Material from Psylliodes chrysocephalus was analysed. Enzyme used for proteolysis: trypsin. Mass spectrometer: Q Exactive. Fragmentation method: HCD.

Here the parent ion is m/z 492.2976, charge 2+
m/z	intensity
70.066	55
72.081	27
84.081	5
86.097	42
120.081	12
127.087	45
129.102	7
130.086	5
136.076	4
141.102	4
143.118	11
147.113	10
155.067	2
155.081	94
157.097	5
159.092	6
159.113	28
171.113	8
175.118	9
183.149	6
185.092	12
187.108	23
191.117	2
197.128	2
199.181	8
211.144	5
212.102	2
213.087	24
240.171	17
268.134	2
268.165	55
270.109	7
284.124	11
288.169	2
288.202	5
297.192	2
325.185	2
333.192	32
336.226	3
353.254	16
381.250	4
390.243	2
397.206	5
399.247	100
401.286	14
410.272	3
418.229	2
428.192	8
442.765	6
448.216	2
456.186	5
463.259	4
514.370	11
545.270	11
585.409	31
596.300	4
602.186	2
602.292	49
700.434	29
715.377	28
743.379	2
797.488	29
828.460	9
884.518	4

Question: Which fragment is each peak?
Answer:
70.07	imm(P)
72.08	imm(V)
86.10	imm(L/I)
157.10	internal-SP-CO
159.11	a2
175.12	y1
185.09	internal-SP
187.11	b2
213.09	internal-PD
284.12	internal-PDA
288.20	y2
390.24	y7-H2O++
397.21	internal-PDAL
399.25	y7++
401.29	y3
442.77	y8++
514.37	y4
585.41	y5
700.43	y6
797.49	y7
884.52	y8

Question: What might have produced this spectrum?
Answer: VSPDALIIR - 0.99

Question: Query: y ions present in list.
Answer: y1, y2, y3, y4, y5, y6, y7 and y8.